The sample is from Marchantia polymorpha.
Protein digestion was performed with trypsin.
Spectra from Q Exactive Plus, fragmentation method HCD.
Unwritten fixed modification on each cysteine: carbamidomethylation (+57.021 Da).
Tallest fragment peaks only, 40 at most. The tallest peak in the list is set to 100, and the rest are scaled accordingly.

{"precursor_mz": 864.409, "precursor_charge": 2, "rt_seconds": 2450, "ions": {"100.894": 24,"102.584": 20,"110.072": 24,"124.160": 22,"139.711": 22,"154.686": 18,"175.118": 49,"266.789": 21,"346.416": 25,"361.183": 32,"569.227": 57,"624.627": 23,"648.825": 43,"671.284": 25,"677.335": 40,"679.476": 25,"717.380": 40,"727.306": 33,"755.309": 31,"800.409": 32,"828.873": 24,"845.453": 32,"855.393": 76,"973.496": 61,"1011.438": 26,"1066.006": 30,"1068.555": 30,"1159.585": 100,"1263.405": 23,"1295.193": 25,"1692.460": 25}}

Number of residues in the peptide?
The peptide has 16 residues.

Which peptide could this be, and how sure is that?
#1 ASTDGHWQQTGVVADR (firm)

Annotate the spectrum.
Imm-H (110.072) | y1 (175.118) | y3 (361.183) | b6 (569.227) | y11^2+ (648.825) | y12^2+ (677.335) | y7 (717.380) | b7 (755.309) | y8 (845.453) | prec-H2O^2+ (855.393) | y9 (973.496) | y10 (1159.585)

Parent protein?
BAT2 N-terminal domain-containing protein (AXG93_1487s1160, A0A176WN51), residues 1875 to 1890.

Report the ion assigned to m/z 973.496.
Peak at m/z 973.496, assigned y9: the last 9 residues (QQTGVVADR), charge 1+.